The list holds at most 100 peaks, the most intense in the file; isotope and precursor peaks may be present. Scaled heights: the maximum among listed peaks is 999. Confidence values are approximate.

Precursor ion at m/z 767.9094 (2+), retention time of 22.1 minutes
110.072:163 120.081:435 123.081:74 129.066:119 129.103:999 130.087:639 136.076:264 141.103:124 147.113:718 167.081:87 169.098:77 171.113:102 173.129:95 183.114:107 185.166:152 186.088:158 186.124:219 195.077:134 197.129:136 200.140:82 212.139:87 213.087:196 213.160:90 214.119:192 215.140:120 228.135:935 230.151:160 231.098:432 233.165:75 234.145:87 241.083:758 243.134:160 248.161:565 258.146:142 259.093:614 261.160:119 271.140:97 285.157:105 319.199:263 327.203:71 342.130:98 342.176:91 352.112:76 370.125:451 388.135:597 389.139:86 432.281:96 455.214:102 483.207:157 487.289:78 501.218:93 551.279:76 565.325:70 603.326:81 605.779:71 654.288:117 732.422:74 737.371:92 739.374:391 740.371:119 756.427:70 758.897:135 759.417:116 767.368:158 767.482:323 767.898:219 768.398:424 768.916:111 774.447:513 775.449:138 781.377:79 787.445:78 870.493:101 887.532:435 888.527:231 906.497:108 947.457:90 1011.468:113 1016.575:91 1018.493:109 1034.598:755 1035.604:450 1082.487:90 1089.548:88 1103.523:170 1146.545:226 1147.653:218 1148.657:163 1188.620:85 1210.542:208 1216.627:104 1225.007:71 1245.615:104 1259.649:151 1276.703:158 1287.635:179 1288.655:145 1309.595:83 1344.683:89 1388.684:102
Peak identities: 147.11 (y1 +K) | 248.16 (y2 +T) | 319.20 (y3 +A) | 432.28 (y4 +I) | 774.45 (y7 +GRE) | 887.53 (y8 +L) | 1034.60 (y9 +F) | 259.09 (b2 +EE) | 388.14 (b3 +E) | 501.22 (b4 +I) | 1103.52 (b9) | 1216.63 (b10 +I) | 1388.68 (b12 +AT) | 129.10 (y1-H2O) | 130.09 (y1-NH3) | 230.15 (y2-H2O) | 756.43 (y7-H2O) | 870.49 (y8-NH3) | 1016.58 (y9-H2O) | 241.08 (b2-H2O) | 370.13 (b3-H2O) | 483.21 (b4-H2O) | 231.10 (a2) | 1188.62 (a10) | 758.90 (parent-H2O^2) | 171.11 (internal-LG) | 215.14 (internal-EI-CO) | 233.17 (internal-IF-CO) | 243.13 (internal-EI) | 261.16 (internal-IF) | 120.08 (imm(F)) | 389.14 (b3 isotope) | 775.45 (y7 isotope) | 1035.60 (y9 isotope)
Interpretation: EEEIFLGREIATK
Estimated probability: 0.99
Modified residues: none
Formula: C68H111N17O23
Calculated monoisotopic mass: 1533.8039 Da
Intensity explained: 53%
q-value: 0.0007
Source protein: ATP-dependent zinc metalloprotease FtsH (ftsH, A0A0K2GB75)
Species: Nitrospira moscoviensis
Neutral mass: 1533.804 Da
Order taken from the database: G7-E9

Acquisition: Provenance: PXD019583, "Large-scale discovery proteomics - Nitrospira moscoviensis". The material is from Nitrospira moscoviensis. Sample conditions: strain: M-1; genome: NZ_CP011801.1; material: cells; medium: NOB mineral salts medium with nitrite; setting: membrane bioreactor, steady state; extract: membrane protein fraction (DDM solubilised). Proteins were proteolysed with trypsin. The data come from Q Exactive.